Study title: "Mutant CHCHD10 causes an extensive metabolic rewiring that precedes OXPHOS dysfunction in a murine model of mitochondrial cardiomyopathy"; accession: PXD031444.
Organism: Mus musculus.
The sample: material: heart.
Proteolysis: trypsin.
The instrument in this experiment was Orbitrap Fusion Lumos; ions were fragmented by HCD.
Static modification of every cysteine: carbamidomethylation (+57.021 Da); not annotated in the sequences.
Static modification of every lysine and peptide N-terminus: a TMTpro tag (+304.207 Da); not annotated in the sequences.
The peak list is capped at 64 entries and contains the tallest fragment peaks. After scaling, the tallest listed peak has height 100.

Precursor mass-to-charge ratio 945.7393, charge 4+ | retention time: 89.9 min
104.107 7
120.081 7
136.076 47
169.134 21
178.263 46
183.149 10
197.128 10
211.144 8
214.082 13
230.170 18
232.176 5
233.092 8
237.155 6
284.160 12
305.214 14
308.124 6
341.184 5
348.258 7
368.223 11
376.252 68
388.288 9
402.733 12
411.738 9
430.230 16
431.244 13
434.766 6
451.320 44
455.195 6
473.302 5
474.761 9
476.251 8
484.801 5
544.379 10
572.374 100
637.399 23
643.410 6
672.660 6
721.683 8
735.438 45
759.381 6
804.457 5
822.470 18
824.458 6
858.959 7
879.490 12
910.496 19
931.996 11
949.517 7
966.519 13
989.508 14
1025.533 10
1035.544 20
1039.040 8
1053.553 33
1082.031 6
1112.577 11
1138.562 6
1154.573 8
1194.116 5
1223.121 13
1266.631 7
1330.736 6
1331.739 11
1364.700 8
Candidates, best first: {"APVYSGSSPVSGYFVDFKEEDSGEWK": "99%"}
PTMs: only the fixed ones
Precursor mass error: +2.5 ppm
Intensity explained: 66%
Bonds covered: 18 of 25
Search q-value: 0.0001
Measured neutral mass: 3778.928 Da
Order taken from the database: P9-G12, F17-E19, S22-E24
Labelled peaks:
m/z 572.374: b3
m/z 376.252: b1
m/z 136.076: Y immonium
m/z 735.438: b4
m/z 451.320: y1
m/z 1053.553: b8
m/z 637.399: y2
m/z 169.134: internal PV-CO
m/z 1035.544: b8-H2O
m/z 910.496: y5
m/z 822.470: b5
m/z 989.508: y11^2
m/z 305.214: intact tag
m/z 966.519: b7
m/z 284.160: internal SPV
m/z 879.490: b6
m/z 1112.577: y13^2
m/z 931.996: y10^2
m/z 197.128: internal PV
m/z 544.379: a3
m/z 1025.533: y6
m/z 1039.040: y12^2
m/z 1154.573: y7
m/z 348.258: a1
m/z 120.081: F immonium
m/z 308.124: internal YSG
m/z 455.195: internal SGYF
m/z 473.302: b2
m/z 804.457: b5-H2O
m/z 341.184: internal PVSG
m/z 1194.116: y14^2